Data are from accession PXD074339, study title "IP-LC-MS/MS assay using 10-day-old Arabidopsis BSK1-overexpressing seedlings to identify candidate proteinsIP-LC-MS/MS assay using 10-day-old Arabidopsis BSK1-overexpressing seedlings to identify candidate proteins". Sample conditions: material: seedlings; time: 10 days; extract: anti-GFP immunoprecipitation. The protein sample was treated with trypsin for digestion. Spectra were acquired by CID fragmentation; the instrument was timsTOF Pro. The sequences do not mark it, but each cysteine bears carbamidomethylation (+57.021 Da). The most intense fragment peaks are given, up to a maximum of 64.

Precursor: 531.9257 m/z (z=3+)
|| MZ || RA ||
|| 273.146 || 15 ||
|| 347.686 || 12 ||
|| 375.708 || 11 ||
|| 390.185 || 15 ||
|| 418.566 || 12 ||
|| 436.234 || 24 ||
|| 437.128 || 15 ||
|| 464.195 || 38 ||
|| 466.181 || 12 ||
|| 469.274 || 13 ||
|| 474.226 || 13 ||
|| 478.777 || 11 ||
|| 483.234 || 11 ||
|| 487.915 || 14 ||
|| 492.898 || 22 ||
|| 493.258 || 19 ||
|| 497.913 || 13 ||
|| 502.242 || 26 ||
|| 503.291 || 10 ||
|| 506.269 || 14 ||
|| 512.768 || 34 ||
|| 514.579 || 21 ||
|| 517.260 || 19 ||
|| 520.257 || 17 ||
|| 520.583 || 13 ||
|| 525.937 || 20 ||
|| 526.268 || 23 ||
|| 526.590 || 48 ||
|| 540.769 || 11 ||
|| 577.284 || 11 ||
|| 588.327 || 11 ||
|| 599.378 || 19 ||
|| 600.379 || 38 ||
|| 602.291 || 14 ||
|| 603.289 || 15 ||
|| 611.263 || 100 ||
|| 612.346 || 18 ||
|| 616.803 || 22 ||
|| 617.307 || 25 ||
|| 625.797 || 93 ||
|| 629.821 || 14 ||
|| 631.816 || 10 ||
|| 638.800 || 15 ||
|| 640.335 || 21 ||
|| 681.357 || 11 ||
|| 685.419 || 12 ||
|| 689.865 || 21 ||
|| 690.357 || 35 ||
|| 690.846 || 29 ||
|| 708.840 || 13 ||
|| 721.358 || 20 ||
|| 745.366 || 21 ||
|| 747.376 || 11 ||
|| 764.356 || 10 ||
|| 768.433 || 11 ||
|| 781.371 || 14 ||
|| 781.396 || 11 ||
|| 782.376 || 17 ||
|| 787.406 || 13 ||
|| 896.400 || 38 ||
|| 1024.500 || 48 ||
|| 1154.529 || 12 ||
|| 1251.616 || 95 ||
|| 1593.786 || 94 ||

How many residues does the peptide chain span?
Number of residues: 13.

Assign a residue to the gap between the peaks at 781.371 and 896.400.
They sit 115.029 apart, and that matches aspartate (D) (residue mass 115.027).

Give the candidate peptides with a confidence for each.
TNKPEKDGLFCER, 0.99

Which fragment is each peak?
464.195: y3
611.263: y4
616.803: y10-H2O++
617.307: y10-H2O++ iso1
625.797: y10++
640.335: internal PEKDGL
681.357: b6-NH3
781.371: y6
896.400: y7
1024.500: y8
1593.786: precursor

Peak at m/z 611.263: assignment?
It is y4 at m/z 611.263: the last 4 residues (FCER), charge 1+.

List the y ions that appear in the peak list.
y3, y4, y6, y7, y8 and y10.